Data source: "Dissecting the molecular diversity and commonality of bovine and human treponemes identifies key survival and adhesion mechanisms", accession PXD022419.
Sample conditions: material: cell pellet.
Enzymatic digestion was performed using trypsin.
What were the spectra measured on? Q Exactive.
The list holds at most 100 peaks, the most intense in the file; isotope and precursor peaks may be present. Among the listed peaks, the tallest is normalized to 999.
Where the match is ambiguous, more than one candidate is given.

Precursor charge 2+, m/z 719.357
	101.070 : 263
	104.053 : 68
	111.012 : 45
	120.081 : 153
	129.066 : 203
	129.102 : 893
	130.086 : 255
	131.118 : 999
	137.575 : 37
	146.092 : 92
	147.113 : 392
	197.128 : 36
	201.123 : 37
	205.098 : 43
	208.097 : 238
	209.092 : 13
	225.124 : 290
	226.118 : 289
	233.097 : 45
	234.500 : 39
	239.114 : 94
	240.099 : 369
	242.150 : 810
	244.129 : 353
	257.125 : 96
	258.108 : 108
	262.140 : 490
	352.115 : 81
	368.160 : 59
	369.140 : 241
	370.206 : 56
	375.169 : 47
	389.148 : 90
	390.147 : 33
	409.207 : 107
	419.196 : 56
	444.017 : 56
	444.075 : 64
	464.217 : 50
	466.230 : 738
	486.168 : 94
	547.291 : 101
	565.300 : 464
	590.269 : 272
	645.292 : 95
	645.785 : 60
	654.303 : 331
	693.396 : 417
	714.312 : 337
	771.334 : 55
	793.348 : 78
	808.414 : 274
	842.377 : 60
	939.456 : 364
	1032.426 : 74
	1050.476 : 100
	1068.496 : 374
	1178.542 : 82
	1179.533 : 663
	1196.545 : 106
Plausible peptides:
- IQQEMDKVGFDK, near certain, 99%
Formula: C62H100N16O21S | Theoretical neutral mass: 1436.6970 Da | Cleavages seen: 10 of 11 | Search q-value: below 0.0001 | Order taken from the database: I1-Q2
What each peak is:
ion	m/z
y1-H2O	129.102
b2	242.150
y4	466.230
y10-NH3	1179.533
y2	262.140
y5	565.300
y6	693.396
y1	147.113
y9	1068.496
int(QE-H2O)	240.099
y8	939.456
y2-H2O	244.129
y11-NH3^2+	654.303
b2-NH3	225.124
y7	808.414
y10-NH3^2+	590.269
imm Q	101.070
y1-NH3	130.086
imm F	120.081
int(QE)	258.108
y3	409.207
y10	1196.545
y5-H2O	547.291
y9-H2O	1050.476
int(QQ)	257.125
int(QEM)	389.148
y10-H2O	1178.542
imm M	104.053
b3	370.206
int(MDK)	375.169
int(GF)	205.098
int(QEM) M+1	390.147